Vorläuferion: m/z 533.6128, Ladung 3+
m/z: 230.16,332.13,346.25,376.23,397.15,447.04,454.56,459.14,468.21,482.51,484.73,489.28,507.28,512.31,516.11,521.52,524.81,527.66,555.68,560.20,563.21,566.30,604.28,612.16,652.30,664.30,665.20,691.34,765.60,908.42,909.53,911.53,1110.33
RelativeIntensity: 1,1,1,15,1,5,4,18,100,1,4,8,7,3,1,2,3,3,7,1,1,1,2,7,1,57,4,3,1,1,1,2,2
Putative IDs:
  (+229.16)-S(+79.97)PGLPM(+15.99)SDLK(+229.16) - 0.99
Mods: a TMT 6/10/11-plex tag on the N-terminus, phosphorylation on S1, oxidation on M6 and a TMT 6/10/11-plex tag on K10; Molecular formula: C61[13C]8H118N13[15N]2O23PS; Monoisotopic mass: 1597.8192 Da; Precursor error: -1.7 ppm; Protein's organism: Homo sapiens; Order not fixed by the main ion series: P2-G3, P5-M6
Marked peaks: 376.23 -> y1+; 397.15 -> b1+; 454.56 -> b6++; 459.14 -> y6-H2O++; 468.21 -> y6++; 489.28 -> y2+; 524.81 -> y7++; 527.66 -> parent-H2O+++; 555.68 -> b8++; 566.30 -> b4-H3PO4+; 604.28 -> y3+; 612.16 -> b9++; 664.30 -> b4+; 665.20 -> b4+ isotope; 691.34 -> y4+; 908.42 -> b6+

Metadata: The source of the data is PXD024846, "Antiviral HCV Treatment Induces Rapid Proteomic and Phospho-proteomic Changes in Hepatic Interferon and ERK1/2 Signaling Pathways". Taxon: Homo sapiens. Recorded for this sample: material: liver biopsy; clinical group: chronic hepatitis C virus infection; treatment: before and after direct-acting antiviral therapy mixed in TMT plex. Spectrometer: Orbitrap Fusion. Expect fragment mass errors of up to 0.5 m/z.